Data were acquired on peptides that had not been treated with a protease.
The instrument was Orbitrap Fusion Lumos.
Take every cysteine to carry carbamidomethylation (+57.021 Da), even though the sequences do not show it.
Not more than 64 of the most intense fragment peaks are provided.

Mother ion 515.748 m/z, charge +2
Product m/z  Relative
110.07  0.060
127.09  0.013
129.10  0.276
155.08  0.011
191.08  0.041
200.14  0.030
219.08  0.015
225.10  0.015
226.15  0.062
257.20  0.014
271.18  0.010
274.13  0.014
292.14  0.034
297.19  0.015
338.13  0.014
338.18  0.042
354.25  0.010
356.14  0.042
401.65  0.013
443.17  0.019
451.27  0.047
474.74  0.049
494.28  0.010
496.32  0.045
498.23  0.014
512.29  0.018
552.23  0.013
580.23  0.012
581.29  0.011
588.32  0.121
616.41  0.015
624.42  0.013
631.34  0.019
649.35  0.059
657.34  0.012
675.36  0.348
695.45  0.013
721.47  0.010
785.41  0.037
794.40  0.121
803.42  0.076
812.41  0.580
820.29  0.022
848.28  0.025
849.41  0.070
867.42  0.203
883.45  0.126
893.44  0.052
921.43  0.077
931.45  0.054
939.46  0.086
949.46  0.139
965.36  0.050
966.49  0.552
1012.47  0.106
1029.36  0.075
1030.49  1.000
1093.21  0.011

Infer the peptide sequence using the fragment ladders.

Converting the precursor at m/z 515.748 (2+) to neutral mass gives 1029.481 Da.

Beginning at water plus a proton (19.018), read the y ions from the C-terminus:
y2 338.18: +319.16 = a gap consistent with R + Y
y3 451.27: +113.09 = L/I
y4 588.32: +137.05 = H
y5 675.36: +87.04 = S
y6 812.41: +137.05 = H
y7 883.45: +71.04 = A
Remaining mass between the last y ion and MH+: 147.04 = M(+15.99)

Beginning at a proton (1.007), read the b ions from the N-terminus:
b2 219.08: +218.07 = a gap consistent with A + M(+15.99), or M + S
b3 356.14: +137.06 = H
b4 443.17: +87.03 = S
b5 580.23: +137.06 = H
b7 849.41: +269.18 = a gap consistent with L/I + R
Subtract the last b ion from the whole peptide (MH+, less water): 163.07 = Y

The complement of y 338.18 lies 156.09 from b 849.41: R

M[+15.9949]AHSHLRY is the matched peptide, and its calculated mass is 1029.481 Da. The masses do not tell L from I, so that choice is not read from the ladders.

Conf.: secure
Peak assignments: 338.18 y2, 451.27 y3, 588.32 y4, 675.36 y5, 812.41 y6, 883.45 y7, 219.08 b2, 356.14 b3, 443.17 b4, 580.23 b5, 849.41 b7, 657.34 y5-18, 794.40 y6-18, 155.08 b2-64, 292.14 b3-64, 338.13 b3-18, 785.41 b7-64, 191.08 a2, 552.23 a5, 1030.49 precursor, 494.28 internal SHLR, 110.07 imm H